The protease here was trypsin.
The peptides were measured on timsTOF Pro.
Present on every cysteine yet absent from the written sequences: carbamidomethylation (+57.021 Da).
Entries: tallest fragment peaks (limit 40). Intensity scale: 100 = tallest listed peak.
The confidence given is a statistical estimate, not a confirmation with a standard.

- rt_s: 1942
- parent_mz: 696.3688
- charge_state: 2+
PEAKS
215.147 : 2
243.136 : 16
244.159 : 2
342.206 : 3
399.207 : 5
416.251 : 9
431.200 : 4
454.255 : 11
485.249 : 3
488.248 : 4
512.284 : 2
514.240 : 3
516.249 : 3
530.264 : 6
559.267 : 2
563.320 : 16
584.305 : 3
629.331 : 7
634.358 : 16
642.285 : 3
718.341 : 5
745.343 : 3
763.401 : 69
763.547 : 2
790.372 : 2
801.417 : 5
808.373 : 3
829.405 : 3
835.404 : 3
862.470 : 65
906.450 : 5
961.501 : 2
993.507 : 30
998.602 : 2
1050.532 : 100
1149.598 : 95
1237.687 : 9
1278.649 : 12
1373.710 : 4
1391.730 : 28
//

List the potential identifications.
LEVGMVEAFTAPK
Probability: 0.99

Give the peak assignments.
243.136 [b2], 342.206 [b3], 416.251 [y4], 431.200 [int(MVEA)], 488.248 [y9-H2O 2+], 530.264 [b5], 563.320 [y5], 629.331 [b6], 634.358 [y6], 763.401 [y7], 801.417 [a8], 829.405 [b8], 862.470 [y8], 993.507 [y9], 1050.532 [y10], 1149.598 [y11], 1278.649 [y12], 1391.730 [p]

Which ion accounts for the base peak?
m/z 1050.532 is due to y10, that is, the last 10 residues (GMVEAFTAPK), charge 1+.

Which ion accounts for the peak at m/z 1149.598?
What appears at m/z 1149.598 is y11, namely the last 11 residues (VGMVEAFTAPK), charge 1+.

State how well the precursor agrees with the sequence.
Error in ppm: +4.6 (calculated m/z 696.3656).